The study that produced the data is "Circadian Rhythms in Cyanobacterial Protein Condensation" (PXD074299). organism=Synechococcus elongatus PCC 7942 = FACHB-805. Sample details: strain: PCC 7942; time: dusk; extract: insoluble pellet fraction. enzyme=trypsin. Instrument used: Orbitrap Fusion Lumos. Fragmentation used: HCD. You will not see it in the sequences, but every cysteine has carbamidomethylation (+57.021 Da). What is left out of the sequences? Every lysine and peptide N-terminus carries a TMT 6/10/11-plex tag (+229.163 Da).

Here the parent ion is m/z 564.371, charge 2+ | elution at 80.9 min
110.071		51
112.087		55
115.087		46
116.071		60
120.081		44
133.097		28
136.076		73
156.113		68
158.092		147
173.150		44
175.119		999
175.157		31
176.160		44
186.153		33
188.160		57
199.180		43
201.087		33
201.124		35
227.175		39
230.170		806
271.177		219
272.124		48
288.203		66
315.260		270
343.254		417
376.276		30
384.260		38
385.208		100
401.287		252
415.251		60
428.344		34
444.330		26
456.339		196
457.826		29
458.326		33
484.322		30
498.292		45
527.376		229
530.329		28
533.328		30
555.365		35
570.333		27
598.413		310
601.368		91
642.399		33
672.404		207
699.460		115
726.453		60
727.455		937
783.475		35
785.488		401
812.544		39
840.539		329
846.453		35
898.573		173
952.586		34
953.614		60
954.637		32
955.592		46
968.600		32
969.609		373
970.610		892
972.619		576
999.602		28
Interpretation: LLAAEILR - firm, 99%
Mods: only the fixed ones; Elemental formula: C49[13C]4H95N12[15N]O13; Monoisotopic mass: 1126.7277 Da; Explained intensity: 66%; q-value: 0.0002
Peak assignments:
110.071		51 <?>
112.087		55 <R-17 immonium>
115.087		46 <?>
116.071		60 <?>
120.081		44 <?>
133.097		28 <?>
136.076		73 <?>
156.113		68 <?>
158.092		147 <y1-17>
173.150		44 <?>
175.119		999 <y1>
175.157		31 <?>
176.160		44 <?>
186.153		33 <?>
188.160		57 <?>
199.180		43 <int(IL-28)>
201.087		33 <int(AE)>
201.124		35 <?>
227.175		39 <int(IL)>
230.170		806 <tag ion>
271.177		219 <y2-17>
272.124		48 <int(AAE)>
288.203		66 <y2>
315.260		270 <a1>
343.254		417 <b1>
376.276		30 <?>
384.260		38 <y3-17>
385.208		100 <int(LAAE)>
401.287		252 <y3>
415.251		60 <?>
428.344		34 <a2>
444.330		26 <?>
456.339		196 <b2>
457.826		29 <?>
458.326		33 <?>
484.322		30 <?>
498.292		45 <?>
527.376		229 <b3>
530.329		28 <y4>
533.328		30 <?>
555.365		35 <parent-18(2+)>
570.333		27 <?>
598.413		310 <b4>
601.368		91 <y5>
642.399		33 <?>
672.404		207 <y6>
699.460		115 <a5>
726.453		60 <?>
727.455		937 <b5>
783.475		35 <?>
785.488		401 <y7>
812.544		39 <a6>
840.539		329 <b6>
846.453		35 <?>
898.573		173 <?>
952.586		34 <?>
953.614		60 <?>
954.637		32 <?>
955.592		46 <?>
968.600		32 <?>
969.609		373 <?>
970.610		892 <?>
972.619		576 <?>
999.602		28 <?>